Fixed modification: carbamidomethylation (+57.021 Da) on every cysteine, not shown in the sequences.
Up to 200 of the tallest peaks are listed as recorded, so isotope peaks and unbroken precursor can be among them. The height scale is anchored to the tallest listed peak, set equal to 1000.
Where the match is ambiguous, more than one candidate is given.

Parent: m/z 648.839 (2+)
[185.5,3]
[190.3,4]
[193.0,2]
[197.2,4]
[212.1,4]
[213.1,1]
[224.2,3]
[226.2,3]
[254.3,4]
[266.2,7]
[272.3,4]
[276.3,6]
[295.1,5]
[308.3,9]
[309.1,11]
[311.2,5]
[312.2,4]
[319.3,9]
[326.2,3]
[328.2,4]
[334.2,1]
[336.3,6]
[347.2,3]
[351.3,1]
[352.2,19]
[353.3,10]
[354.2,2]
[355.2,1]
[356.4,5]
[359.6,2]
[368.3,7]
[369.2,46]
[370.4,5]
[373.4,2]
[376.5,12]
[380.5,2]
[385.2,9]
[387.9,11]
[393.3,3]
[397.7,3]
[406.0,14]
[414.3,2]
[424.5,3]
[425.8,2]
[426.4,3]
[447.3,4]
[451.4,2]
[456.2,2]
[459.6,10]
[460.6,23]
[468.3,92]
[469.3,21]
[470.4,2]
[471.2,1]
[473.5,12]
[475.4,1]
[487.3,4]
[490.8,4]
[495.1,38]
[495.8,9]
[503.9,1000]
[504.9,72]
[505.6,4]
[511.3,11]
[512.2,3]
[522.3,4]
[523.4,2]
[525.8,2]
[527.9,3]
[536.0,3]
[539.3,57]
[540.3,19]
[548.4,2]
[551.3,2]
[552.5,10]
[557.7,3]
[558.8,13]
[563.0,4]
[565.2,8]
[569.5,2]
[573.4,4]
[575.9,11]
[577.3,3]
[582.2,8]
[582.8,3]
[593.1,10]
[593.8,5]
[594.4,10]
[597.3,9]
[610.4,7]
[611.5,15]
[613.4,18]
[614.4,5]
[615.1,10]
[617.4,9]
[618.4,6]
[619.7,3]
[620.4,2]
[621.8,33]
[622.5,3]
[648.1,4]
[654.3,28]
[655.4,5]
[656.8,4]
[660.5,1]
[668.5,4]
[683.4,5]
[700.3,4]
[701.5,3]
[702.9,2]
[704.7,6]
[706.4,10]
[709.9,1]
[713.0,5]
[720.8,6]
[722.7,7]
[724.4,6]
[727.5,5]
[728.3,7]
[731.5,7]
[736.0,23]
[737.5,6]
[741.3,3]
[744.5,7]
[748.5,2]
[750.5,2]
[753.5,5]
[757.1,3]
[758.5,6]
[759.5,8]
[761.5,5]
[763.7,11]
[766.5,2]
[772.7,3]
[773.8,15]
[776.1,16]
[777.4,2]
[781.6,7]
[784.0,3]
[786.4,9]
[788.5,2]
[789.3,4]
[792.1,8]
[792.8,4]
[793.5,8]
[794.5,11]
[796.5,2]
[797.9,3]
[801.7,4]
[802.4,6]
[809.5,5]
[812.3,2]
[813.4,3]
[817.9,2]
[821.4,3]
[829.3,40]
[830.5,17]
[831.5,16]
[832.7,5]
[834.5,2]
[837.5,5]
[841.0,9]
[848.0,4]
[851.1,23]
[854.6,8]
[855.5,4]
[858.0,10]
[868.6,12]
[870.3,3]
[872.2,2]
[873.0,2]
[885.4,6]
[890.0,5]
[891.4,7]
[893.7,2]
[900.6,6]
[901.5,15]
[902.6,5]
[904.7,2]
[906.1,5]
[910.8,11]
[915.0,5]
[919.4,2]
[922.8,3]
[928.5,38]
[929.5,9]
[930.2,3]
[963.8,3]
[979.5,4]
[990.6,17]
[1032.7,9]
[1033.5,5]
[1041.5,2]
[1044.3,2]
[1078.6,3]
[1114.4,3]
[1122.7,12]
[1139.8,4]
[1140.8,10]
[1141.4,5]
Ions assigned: y3 +PPR at 369.2; y4 +V at 468.3; y6 +GE at 654.3; y9^2 +PVR at 503.9; b7 at 829.3; b8 +V at 928.5; y3 13C at 370.4; y6 13C at 655.4; b7 13C at 830.5; b8 13C at 929.5
Rank 1: [+27.9949]-FDPVRGEVPPR, probability 0.80
Neutral mass: 1295.663 Da

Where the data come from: Biological source: Homo sapiens. The sample: material: blood plasma, immunodepleted of 14 abundant proteins. The protease used was trypsin. MS instrument: LTQ Orbitrap Elite | fragmentation: CID. Fragment tolerance: 0.5 m/z.